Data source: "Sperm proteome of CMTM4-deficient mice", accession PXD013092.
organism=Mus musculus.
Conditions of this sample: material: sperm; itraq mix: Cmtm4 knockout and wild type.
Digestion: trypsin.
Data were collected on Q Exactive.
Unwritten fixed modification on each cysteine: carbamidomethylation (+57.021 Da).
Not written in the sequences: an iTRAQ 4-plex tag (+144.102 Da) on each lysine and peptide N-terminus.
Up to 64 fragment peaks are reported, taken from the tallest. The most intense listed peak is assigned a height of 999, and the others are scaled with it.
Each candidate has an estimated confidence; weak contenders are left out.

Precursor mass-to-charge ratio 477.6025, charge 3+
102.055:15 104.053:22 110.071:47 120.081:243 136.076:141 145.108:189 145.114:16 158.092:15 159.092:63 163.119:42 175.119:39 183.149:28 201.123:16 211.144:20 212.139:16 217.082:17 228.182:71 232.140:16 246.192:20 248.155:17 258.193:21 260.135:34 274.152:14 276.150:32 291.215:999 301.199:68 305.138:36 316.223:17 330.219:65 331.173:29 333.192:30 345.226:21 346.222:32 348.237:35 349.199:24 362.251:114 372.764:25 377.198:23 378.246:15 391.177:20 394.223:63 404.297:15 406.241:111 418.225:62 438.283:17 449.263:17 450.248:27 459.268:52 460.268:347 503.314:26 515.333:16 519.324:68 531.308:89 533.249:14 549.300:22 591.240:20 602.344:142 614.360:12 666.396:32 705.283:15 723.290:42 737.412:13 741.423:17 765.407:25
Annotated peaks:
120.08 → imm. F
136.08 → imm. Y
145.11 → intact tag
291.22 → y1
305.14 → b1
406.24 → y2
418.23 → b2
503.31 → a3
519.32 → y3
531.31 → b3
602.34 → b4
666.40 → y4
737.41 → a5
765.41 → b5
Putative peptide: CLLAYFLDK (0.99)
Modifications: only the fixed ones | Formula: C62[13C]6H107N13[15N]2O16S | Calculated mass: 1429.7883 Da | Matched intensity: 55% | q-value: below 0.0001 | Measured neutral mass: 1429.786 Da | Order not shown by the fragments: none